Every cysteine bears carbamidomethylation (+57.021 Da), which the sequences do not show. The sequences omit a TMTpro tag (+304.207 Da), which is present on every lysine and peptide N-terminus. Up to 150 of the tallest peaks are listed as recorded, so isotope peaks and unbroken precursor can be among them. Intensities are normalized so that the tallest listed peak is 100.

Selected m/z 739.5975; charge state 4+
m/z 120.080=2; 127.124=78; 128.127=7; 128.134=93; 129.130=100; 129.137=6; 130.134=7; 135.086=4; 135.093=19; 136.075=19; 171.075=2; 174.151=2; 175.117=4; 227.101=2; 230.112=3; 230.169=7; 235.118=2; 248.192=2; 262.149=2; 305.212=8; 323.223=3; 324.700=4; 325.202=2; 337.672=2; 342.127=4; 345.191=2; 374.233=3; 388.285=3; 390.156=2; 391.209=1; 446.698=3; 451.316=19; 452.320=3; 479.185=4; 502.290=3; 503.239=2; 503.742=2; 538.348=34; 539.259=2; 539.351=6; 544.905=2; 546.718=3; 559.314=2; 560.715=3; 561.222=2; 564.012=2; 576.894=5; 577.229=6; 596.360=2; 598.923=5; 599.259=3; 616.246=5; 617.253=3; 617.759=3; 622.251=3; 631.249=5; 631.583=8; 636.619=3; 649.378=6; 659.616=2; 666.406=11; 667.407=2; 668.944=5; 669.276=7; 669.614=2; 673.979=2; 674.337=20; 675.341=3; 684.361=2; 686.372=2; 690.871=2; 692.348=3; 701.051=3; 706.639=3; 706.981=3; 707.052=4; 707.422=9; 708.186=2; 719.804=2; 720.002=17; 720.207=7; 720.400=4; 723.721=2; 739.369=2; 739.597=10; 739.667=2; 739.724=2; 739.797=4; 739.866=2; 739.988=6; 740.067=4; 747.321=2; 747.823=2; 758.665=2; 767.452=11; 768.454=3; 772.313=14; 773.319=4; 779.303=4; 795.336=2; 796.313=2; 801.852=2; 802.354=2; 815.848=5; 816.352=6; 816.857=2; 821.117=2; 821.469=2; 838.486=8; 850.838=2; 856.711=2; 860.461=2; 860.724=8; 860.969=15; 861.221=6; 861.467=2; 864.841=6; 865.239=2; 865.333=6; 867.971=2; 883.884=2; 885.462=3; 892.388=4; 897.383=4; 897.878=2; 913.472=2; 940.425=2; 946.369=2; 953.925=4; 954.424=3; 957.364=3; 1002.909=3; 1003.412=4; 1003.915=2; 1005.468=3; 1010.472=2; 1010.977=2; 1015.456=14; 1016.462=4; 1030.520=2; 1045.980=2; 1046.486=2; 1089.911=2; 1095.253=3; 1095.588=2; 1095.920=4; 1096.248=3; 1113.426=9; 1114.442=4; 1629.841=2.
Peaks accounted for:
451.316  y1
538.348  y2
666.406  y3
767.452  y4
838.486  y5
772.313  b4
1113.426  b7
796.313  b11++
864.841  b12++
576.894  b12+++
946.369  b13++
631.249  b13+++
1002.909  b14++
668.944  b14+++
706.639  b15+++
649.378  y3-NH3
324.700  y3-H2O++
821.469  y5-NH3
913.472  y13-NH3++
502.290  b2-H3PO4
559.314  b3-H3PO4
674.337  b4-H3PO4
1015.456  b7-H3PO4
747.321  b11-H3PO4++
815.848  b12-H3PO4++
897.383  b13-H3PO4++
953.925  b14-H3PO4++
1010.472  b15-H3PO4++
1045.980  b16-H3PO4++
739.597  precursor++++
227.101  internal PE
230.112  internal TQ
235.118  internal PH
342.127  internal DPE
479.185  internal EDPH
616.246  internal PHDEH
779.303  internal PHDEHY
136.075  immonium Y
305.212  intact tag
127.124  tag reporter
128.127  tag reporter
128.134  tag reporter
129.130  tag reporter
129.137  tag reporter
130.134  tag reporter
325.202  y3-H2O++ isotope
452.320  y1 isotope
539.351  y2 isotope
577.229  b12+++ isotope
617.253  internal PHDEH isotope
631.583  b13+++ isotope
667.407  y3 isotope
669.276  b14+++ isotope
669.614  b14+++ 2nd isotope
675.341  b4-H3PO4 isotope
747.823  b11-H3PO4++ isotope
768.454  y4 isotope
773.319  b4 isotope
816.352  b12-H3PO4++ isotope
816.857  b12-H3PO4++ 2nd isotope
897.878  b13-H3PO4++ isotope
954.424  b14-H3PO4++ isotope
1003.412  b14++ isotope
1003.915  b14++ 2nd isotope
1010.977  b15-H3PO4++ isotope
1016.462  b7-H3PO4 isotope
1046.486  b16-H3PO4++ isotope
Sequence: S[+79.9663]QGDPEDPHDEHYLLATQSK
Estimated confidence: very strong, 99%
Chemical formula: C112[13C]14H194N29[15N]4O46P; Error: -11.3 ppm; Cleavages seen: 11 of 19; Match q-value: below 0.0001; From protein: Actin-related protein 8 (ACTR8, Q9H981); Protein positions: 412-431; Order not shown by the fragments: S1-D4, P5-D7, P8-E11

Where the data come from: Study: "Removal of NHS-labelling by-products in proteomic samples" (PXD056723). The study's record names Homo sapiens and Bos taurus. Protease for the digest: trypsin. Instrument: Orbitrap Ascend, HCD.